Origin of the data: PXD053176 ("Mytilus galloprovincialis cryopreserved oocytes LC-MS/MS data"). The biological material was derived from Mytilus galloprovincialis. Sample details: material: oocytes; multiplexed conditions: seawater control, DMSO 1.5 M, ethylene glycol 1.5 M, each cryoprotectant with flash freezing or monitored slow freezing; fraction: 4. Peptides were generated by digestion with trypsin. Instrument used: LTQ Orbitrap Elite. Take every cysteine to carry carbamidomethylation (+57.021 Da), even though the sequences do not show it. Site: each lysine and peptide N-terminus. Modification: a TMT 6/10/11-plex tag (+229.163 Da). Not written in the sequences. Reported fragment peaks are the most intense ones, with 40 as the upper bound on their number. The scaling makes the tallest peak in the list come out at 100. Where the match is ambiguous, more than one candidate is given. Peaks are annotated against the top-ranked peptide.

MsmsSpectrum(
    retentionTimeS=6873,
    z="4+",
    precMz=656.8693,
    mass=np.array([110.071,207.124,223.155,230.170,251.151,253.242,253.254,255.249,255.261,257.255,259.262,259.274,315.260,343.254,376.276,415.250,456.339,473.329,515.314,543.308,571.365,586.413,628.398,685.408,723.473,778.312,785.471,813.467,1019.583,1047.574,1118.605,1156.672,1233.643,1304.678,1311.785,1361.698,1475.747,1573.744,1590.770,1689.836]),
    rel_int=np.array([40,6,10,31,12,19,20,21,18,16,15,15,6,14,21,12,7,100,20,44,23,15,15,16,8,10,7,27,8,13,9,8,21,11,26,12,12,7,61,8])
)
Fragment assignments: y1 +K = 376.276; y2 +P = 473.329; y3 +L = 586.413; y4 +H = 723.473; b1 +I = 343.254; b2 +I = 456.339; b3 +D = 571.365; b4 +N = 685.408; b5 +Q = 813.467; b7 +PH = 1047.574; b9 +AD = 1233.643; b10 +A = 1304.678; b11 +G = 1361.698; b12 +N = 1475.747; b13 +D = 1590.770; b14 +V = 1689.836; b13-NH3 = 1573.744; a1 = 315.260; a5 = 785.471; a7 = 1019.583; IH-CO internal = 223.155; IH internal = 251.151; imm. H = 110.071; tag ion = 230.170
Peptide call: IIDNQPHADAGNDVVIHLPK
Confidence in the match: high, 99%
Formula: C111[13C]8H192N30[15N]2O34 | Monoisotopic mass: 2623.4488 Da | Precursor mass error: -0.3 ppm | Bond coverage: 16 of 19 | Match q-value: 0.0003 | Observed mass: 2623.448 Da | Residues the ladder does not order: P6-H7, A8-D9, V15-I16